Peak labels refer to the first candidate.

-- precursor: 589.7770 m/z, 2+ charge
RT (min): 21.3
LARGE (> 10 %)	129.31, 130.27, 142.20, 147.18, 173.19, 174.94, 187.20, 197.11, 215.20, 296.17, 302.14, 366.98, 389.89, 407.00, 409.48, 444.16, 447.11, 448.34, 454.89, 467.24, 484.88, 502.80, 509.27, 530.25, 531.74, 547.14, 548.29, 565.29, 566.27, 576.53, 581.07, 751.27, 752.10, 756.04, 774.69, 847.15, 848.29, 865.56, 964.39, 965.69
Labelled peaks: {"y(1)": 174.94, "y(4)": 565.29, "y(6)": 751.27, "y(7)": 865.56, "y(8)": 964.39, "b(2)": 215.20, "y(3)-NH3": 447.11, "y(4)-H2O": 547.14, "y(7)-NH3": 848.29, "b(2)-H2O": 197.11, "b(3)-H2O": 296.17, "b(5)-H2O": 467.24, "a(2)": 187.20, "prec-H2O(2+)": 581.07}
Assignment: LTVNGETC(cam)ER [99%]
Explained intensity: 48%
Cleavages seen: 5 of 9
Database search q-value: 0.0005

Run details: The sample comes from Methylorubrum extorquens PA1. Sample details: strain: PA1; material: bacterial cells. Protease: trypsin. Measured on Orbitrap Fusion (HCD). Fragment tolerance: 0.5 m/z.